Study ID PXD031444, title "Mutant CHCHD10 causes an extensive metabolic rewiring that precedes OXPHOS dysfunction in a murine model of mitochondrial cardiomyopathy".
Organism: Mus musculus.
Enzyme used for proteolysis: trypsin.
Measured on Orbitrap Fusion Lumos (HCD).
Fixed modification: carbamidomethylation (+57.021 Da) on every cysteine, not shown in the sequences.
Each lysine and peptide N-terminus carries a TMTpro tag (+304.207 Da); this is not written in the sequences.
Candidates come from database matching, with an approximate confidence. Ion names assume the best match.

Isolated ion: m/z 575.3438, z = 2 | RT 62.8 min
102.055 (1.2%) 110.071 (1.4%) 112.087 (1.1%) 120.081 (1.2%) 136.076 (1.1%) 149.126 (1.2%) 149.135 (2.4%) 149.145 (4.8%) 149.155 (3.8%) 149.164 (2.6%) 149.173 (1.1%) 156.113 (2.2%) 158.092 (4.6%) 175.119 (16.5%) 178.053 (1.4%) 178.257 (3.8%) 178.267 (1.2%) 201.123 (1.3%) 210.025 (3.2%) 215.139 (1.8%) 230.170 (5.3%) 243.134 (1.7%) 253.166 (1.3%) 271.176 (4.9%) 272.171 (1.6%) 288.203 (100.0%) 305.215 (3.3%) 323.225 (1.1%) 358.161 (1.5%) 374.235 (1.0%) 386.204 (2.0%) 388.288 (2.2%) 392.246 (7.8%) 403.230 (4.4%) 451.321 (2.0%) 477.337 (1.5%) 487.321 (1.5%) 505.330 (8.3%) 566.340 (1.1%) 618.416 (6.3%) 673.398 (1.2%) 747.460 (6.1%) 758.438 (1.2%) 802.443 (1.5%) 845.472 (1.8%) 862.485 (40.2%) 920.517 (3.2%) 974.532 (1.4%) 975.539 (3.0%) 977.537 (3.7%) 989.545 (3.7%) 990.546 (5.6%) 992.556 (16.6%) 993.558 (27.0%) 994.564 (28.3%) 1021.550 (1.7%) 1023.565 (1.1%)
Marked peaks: {"y1 +R": 175.119, "y2 +L": 288.203, "y3 +D": 403.230, "y6 +ILE": 758.438, "b1 +S": 392.246, "b2 +I": 505.330, "b3 +L": 618.416, "b4 +E": 747.460, "b5 +D": 862.485, "y1-NH3": 158.092, "y2-NH3": 271.176, "y3-NH3": 386.204, "b2-H2O": 487.321, "a2": 477.337, "prec-H2O++": 566.340, "LE-CO internal": 215.139, "LE internal": 243.134, "LED internal": 358.161, "immonium E": 102.055, "immonium R-NH3": 112.087, "intact tag": 305.215}
Best candidate: SILEDLR
Estimated probability: 90%
Modified residues: only the fixed ones | Elemental formula: C44[13C]7H89N11[15N]2O16 | Calculated monoisotopic mass: 1148.6726 Da | Mass error: +0.4 ppm | Neutral mass: 1148.673 Da